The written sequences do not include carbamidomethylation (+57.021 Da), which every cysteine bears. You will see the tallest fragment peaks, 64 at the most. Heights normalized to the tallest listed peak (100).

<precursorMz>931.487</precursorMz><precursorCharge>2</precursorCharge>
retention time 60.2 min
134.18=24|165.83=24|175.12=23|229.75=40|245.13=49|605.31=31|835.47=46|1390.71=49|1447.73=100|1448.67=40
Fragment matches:
m/z 175.12: y1+
m/z 835.47: y7+
m/z 1390.71: y12+
m/z 1447.73: y13+
m/z 245.13: b2+
Shortlist:
- MLVAGPCNALSALLFER [90%]
Elemental formula: C82H136N22O23S2 | Calculated mass: 1860.9590 Da | Share of listed intensity explained: 63% | Backbone bonds with an ion: 5 of 16 | Source protein: Carrier superfamily protein (TGGT1_208560, A0A125YPP8) | Position in protein: 640-656 | Organism: Toxoplasma gondii | Observed mass: 1860.959 Da | Residues the ladder does not order: M1-L2, V3-A4, P6-L10, S11-E16

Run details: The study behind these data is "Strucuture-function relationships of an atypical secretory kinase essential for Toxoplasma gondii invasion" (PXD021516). Species of origin: Toxoplasma gondii GT1. Proteins were digested with trypsin. Measurements were performed with Q Exactive Plus as the instrument.